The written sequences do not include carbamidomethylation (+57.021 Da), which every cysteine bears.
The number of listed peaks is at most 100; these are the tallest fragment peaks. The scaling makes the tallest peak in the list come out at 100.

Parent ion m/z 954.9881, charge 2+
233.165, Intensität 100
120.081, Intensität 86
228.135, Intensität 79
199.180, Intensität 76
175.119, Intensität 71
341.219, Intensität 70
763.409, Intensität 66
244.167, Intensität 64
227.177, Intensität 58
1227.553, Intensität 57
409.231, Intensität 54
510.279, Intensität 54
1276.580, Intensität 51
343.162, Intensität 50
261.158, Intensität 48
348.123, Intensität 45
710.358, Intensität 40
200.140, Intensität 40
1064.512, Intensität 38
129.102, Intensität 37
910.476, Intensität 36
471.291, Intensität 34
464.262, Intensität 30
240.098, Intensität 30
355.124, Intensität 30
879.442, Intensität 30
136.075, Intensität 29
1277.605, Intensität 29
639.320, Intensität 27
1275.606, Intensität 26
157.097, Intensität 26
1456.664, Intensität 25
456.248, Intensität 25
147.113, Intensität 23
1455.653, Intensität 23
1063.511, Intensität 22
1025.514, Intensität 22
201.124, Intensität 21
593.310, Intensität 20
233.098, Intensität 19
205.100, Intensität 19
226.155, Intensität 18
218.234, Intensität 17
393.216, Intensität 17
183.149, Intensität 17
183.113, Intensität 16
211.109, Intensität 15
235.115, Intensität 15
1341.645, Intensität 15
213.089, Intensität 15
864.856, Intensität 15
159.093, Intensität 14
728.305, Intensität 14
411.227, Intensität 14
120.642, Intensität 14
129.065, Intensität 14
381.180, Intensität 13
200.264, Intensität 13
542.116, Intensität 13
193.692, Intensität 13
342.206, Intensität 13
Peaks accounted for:
* 199.180 = a2
* 175.119 = y1
* 341.219 = b3
* 227.177 = b2
* 1227.553 = y11
* 409.231 = y3
* 510.279 = y4
* 343.162 = int(NLD)
* 710.358 = y6
* 910.476 = y8
* 639.320 = y5
* 1456.664 = y13 isotope
* 456.248 = int(LNLD)
* 1455.653 = y13
* 1025.514 = y9
Leading candidate: LLNLDLSDDSLAETPHR
P(correct): 0.99
Modified residues: none
Calculated monoisotopic mass: 1907.9589 Da
Precursor mass error: +1.5 ppm
Intensity explained: 34%
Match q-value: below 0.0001
Protein: GTP cyclohydrolase 1 (folE, B4ESX9)
Taxon: Proteus mirabilis
Measured neutral mass: 1907.962 Da
Stretches of unproven order: D5-L6, S7-D8, S10-L11, P15-H16

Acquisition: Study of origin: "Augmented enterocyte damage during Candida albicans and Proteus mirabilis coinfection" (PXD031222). Species listed for the study: Candida albicans and Proteus mirabilis HI4320. Sample details: strain: HI4320; medium: KBM cell culture medium; treatment: none (unconditioned medium); time: 5 h. The protease used was trypsin. Instrument = Q Exactive HF.